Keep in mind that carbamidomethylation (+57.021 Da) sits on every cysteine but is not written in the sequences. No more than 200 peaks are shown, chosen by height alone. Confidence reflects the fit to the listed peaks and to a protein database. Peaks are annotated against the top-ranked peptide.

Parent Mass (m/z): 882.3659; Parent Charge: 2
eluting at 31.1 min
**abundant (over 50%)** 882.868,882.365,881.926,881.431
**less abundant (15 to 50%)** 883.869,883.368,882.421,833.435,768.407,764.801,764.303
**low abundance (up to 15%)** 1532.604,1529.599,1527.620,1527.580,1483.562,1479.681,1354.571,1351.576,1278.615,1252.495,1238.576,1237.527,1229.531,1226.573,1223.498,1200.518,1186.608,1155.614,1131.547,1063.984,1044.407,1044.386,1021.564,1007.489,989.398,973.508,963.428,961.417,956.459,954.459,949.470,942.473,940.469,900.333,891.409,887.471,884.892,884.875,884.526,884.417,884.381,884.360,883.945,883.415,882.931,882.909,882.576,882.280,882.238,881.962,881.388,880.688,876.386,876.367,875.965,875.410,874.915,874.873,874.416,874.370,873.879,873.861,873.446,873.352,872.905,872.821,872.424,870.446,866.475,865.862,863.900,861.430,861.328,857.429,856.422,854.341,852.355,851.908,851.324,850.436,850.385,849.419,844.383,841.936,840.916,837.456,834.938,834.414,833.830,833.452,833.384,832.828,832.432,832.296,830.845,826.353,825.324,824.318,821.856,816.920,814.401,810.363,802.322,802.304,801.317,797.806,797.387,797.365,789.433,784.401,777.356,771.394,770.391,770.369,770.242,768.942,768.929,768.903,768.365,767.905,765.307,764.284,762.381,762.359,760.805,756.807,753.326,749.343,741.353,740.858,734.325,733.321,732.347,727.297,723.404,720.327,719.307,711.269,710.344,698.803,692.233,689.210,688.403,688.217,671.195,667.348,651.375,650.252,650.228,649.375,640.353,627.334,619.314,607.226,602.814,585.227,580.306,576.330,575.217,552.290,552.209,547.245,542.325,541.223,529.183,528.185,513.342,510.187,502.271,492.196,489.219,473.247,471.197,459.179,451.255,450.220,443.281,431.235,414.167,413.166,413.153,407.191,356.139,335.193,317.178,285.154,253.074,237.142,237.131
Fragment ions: none
Possible identities: no reliable match

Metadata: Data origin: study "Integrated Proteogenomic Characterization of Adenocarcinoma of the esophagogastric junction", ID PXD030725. Organism(s): Homo sapiens. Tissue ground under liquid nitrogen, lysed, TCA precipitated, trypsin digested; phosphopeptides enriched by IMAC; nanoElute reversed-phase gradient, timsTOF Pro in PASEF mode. Experimental condition: material: esophagogastric junction tissue. Proteolysis: trypsin.